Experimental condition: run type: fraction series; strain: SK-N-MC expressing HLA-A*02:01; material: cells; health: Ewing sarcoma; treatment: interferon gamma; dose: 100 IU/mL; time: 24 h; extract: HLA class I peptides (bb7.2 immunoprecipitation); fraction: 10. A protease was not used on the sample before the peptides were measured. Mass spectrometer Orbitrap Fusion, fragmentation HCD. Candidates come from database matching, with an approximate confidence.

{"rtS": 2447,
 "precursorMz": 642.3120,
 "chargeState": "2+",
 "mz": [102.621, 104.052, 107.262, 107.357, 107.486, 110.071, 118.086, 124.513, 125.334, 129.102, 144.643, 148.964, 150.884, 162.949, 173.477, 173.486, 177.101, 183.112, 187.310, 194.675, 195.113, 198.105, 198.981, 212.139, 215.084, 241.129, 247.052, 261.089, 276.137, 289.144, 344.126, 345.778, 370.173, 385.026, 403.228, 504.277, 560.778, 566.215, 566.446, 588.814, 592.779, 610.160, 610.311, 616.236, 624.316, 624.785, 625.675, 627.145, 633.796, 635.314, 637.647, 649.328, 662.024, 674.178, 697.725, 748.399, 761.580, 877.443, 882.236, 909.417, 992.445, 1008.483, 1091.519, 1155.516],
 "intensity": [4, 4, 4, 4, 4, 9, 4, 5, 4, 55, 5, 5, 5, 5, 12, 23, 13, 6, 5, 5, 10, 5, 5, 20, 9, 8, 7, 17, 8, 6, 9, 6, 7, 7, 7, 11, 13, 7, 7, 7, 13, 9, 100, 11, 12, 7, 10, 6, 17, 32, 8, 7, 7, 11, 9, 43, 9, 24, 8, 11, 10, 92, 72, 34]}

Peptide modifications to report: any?
Yes. Present: oxidation on M2.

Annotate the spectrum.
y1+ +V 118.086; y3+ +RE 403.228; y4+ +T 504.277; y5+ +M 635.314; y6+ +I 748.399; y7+ +E 877.443; y8+ +M 1008.483; y9+ +M(ox) 1155.516; b2+ +KM(ox) 276.137; y9-CH4SO+ 1091.519; b2-CH4SO+ 212.139; prec-CH4SO++ 610.311; prec-NH3++ 633.796; M immonium 104.052

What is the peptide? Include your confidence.
KM(ox)MEIMTREV (firm)

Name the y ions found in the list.
y1, y3, y4, y5, y6, y7, y8 and y9.

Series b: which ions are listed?
b2.

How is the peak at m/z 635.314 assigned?
Peak at m/z 635.314, assigned y5+: the last 5 residues (MTREV), charge 1+.

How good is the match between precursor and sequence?
The calculated m/z comes out at 642.3115, for an error of +0.9 ppm.